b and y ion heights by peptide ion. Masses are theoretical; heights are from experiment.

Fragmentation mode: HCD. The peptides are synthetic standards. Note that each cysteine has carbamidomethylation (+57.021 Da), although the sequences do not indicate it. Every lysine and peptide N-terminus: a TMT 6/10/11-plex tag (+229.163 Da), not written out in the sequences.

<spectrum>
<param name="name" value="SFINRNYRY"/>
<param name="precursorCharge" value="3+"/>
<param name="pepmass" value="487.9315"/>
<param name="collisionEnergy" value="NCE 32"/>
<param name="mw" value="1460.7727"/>
<masses>182.081 317.202 338.182 424.253 443.220 464.271 481.274 499.762 501.246 562.806 573.296 577.355 615.289 691.398</masses>
<heights>10 15 7 16 3 100 24 3 13 21 13 31 30 14</heights>
<ann>"y1" "b1" "y2" "b5²⁺" "y6²⁺" "b2" "b6²⁺" "y7²⁺" "y3" "b7²⁺" "y8²⁺" "b3" "y4" "b4"</ann>
</spectrum>

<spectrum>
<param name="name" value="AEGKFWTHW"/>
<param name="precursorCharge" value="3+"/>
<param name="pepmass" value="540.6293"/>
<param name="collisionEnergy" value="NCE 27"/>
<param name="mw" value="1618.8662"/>
<masses>205.097 342.156 422.768 430.250 443.204 496.302 589.342 595.819 639.866 708.395</masses>
<heights>7 17 3 2 4 9 26 2 100 35</heights>
<ann>"y1" "y2" "b4²⁺" "b2" "y3" "b5²⁺" "b6²⁺" "y7²⁺" "b7²⁺" "b8²⁺"</ann>
</spectrum>

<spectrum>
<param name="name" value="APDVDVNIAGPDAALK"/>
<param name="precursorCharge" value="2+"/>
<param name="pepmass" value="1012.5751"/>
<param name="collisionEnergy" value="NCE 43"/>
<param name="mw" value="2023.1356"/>
<masses>301.207 376.276 398.260 489.360 513.287 560.397 612.355 631.434 727.382 746.461 826.451 843.514 900.535 940.494 971.572 1053.578 1084.656 1124.615 1181.636</masses>
<heights>100 65 5 34 100 16 12 29 98 2 15 10 12 37 8 5 1 3 1</heights>
<ann>"b1" "y1" "b2" "y2" "b3" "y3" "b4" "y4" "b5" "y5" "b6" "y6" "y7" "b7" "y8" "b8" "y9" "b9" "b10"</ann>
</spectrum>

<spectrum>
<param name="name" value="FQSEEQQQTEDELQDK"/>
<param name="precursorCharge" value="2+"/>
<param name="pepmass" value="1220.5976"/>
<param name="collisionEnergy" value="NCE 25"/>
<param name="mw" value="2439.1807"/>
<masses>376.276 377.239 491.303 505.297 592.329 619.361 721.372 732.445 850.414 861.488 976.515 978.473 1105.557 1106.532 1234.590 1334.664 1335.638 1464.680 1579.707</masses>
<heights>100 10 18 16 6 15 17 13 20 42 13 12 8 15 9 6 6 3 8</heights>
<ann>"y1" "b1" "y2" "b2" "b3" "y3" "b4" "y4" "b5" "y5" "y6" "b6" "y7" "b7" "b8" "y9" "b9" "b10" "b11"</ann>
</spectrum>

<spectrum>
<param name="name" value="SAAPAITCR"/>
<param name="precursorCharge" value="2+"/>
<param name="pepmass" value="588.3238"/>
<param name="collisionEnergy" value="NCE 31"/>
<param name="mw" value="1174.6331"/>
<masses>175.119 317.202 335.150 388.239 436.197 459.276 549.281 556.329 620.318 627.366 717.371 740.450 788.408 841.498 859.445 1001.529</masses>
<heights>56 33 8 43 9 93 5 7 5 100 90 83 42 42 51 26</heights>
<ann>"y1" "b1" "y2" "b2" "y3" "b3" "y4" "b4" "y5" "b5" "y6" "b6" "y7" "b7" "y8" "b8"</ann>
</spectrum>

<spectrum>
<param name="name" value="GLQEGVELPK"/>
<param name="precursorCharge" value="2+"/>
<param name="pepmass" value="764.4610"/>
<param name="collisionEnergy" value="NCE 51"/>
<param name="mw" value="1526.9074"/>
<masses>287.192 376.276 400.276 473.328 528.334 586.413 657.377 714.398 813.467 942.509</masses>
<heights>100 28 59 51 48 3 37 61 14 7</heights>
<ann>"b1" "y1" "b2" "y2" "b3" "y3" "b4" "b5" "b6" "b7"</ann>
</spectrum>

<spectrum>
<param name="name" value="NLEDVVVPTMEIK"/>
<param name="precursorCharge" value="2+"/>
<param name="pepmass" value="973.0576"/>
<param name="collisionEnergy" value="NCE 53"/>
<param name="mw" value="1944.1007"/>
<masses>344.213 376.276 457.297 489.360 586.340 618.402 701.367 800.435 801.455 899.504 947.543</masses>
<heights>88 18 19 6 20 1 100 10 2 2 1</heights>
<ann>"b1" "y1" "b2" "y2" "b3" "y3" "b4" "b5" "y12²⁺" "b6" "y6"</ann>
</spectrum>

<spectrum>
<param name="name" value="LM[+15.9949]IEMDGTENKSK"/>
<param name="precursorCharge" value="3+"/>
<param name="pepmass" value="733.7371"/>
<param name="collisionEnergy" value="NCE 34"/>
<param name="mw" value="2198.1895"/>
<masses>343.254 376.276 410.786 463.308 467.808 490.290 532.329 611.364 668.877 732.416 734.398 798.919 855.461 978.484</masses>
<heights>12 5 2 5 7 4 4 39 4 2 100 4 4 4</heights>
<ann>"b1" "y1" "y3²⁺" "y2" "y4²⁺" "b2" "y5²⁺" "y7²⁺" "y8²⁺" "b4" "y9²⁺" "y10²⁺" "y11²⁺" "b6"</ann>
</spectrum>

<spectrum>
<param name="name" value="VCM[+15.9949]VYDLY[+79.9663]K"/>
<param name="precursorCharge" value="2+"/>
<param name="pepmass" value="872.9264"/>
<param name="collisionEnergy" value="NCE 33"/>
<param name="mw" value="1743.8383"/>
<masses>329.239 376.276 489.269 619.305 636.305 708.811 732.389 735.373 847.416 898.436 1010.480 1013.463 1109.548 1126.547 1416.614</masses>
<heights>78 45 38 34 18 4 100 21 43 10 48 35 21 10 6</heights>
<ann>"b1" "y1" "b2" "y2" "b3" "y8²⁺" "y3" "b4" "y4" "b5" "y5" "b6" "y6" "b7" "y8"</ann>
</spectrum>

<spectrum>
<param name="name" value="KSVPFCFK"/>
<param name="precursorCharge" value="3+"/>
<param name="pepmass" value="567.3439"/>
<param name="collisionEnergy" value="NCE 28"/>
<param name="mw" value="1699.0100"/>
<masses>294.218 337.734 342.191 376.276 387.268 435.794 464.252 509.328 523.344 587.428 589.344 662.878 674.460 683.375 830.443 927.496</masses>
<heights>2 11 2 4 100 3 24 14 9 2 10 1 2 11 4 31</heights>
<ann>"b1²⁺" "b2²⁺" "y3²⁺" "y1" "b3²⁺" "b4²⁺" "y5²⁺" "b5²⁺" "y2" "b1" "b6²⁺" "b7²⁺" "b2" "y3" "y4" "y5"</ann>
</spectrum>

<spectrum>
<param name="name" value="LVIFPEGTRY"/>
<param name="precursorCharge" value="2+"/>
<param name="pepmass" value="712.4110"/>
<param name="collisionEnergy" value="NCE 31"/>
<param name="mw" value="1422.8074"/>
<masses>182.081 338.182 343.254 361.677 439.230 442.323 496.251 555.407 621.874 625.294 702.475 722.347 869.415 928.570 982.499 985.592 1081.568 1086.640</masses>
<heights>4 3 100 1 1 92 73 84 37 2 96 44 36 32 45 6 60 6</heights>
<ann>"y1" "y2" "b1" "y6²⁺" "y3" "b2" "y4" "b3" "b9²⁺" "y5" "b4" "y6" "y7" "b6" "y8" "b7" "y9" "b8"</ann>
</spectrum>

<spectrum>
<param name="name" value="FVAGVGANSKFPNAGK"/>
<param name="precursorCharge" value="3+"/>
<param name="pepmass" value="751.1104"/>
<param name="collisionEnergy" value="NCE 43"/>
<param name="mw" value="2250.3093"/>
<masses>358.219 376.276 377.239 433.297 476.307 504.334 547.344 604.366 610.382 618.377 653.898 695.416 703.434 710.919 715.430 746.438 760.456 768.951 774.949 824.483 831.493 852.994 862.498 874.498 888.512 938.046 945.536 1306.788</masses>
<heights>1 20 100 31 53 23 27 38 2 12 4 12 15 2 65 2 12 4 4 1 6 3 15 2 3 1 7 1</heights>
<ann>"y5²⁺" "y1" "b1" "y2" "b2" "y3" "b3" "b4" "y7²⁺" "y4" "y8²⁺" "b10²⁺" "b5" "y9²⁺" "y5" "y10²⁺" "b6" "b11²⁺" "y11²⁺" "y12²⁺" "b7" "y13²⁺" "y6" "b13²⁺" "y14²⁺" "y15²⁺" "b8" "y8"</ann>
</spectrum>